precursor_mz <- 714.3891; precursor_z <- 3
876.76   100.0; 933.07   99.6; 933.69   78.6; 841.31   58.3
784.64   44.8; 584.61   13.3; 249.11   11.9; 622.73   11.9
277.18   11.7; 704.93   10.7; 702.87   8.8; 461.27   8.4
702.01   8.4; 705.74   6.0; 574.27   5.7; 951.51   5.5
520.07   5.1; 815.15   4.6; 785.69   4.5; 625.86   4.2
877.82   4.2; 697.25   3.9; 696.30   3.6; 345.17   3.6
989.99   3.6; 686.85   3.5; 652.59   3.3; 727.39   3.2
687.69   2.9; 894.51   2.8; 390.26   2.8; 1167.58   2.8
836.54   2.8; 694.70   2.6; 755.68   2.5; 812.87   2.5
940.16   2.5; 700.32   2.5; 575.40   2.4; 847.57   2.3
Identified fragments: 951.51 [y8+]; 520.07 [y9++]; 625.86 [y11++]; 784.64 [y14++]; 841.31 [y15++]; 876.76 [y16++]; 584.61 [y16+++]; 933.07 [y17++]; 622.73 [y17+++]; 277.18 [b2+]; 390.26 [b3+]; 461.27 [b4+]; 574.27 [b5+]; 696.30 [y6-NH3+]; 249.11 [a2+]; 575.40 [b5+ isotope]
Peptide call: YLIAIDSDLVSTHQVELPK
P(correct): 90%
Modifications: none; Chemical formula: C97H157N23O31; Calculated mass: 2140.1416 Da; Precursor mass error: +1.8 ppm; Precursor neutral mass: 2140.145 Da; Residues whose order the peaks leave open: Y1-L2, D6-D8, L9-V10, T12-K19

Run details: Species in the dataset: Bathymodiolus thermophilus and Bathymodiolus azoricus. Conditions of this sample: material: gill tissue. The peptides result from digestion with trypsin. Fragment masses are of low resolution, good to about 0.5 m/z.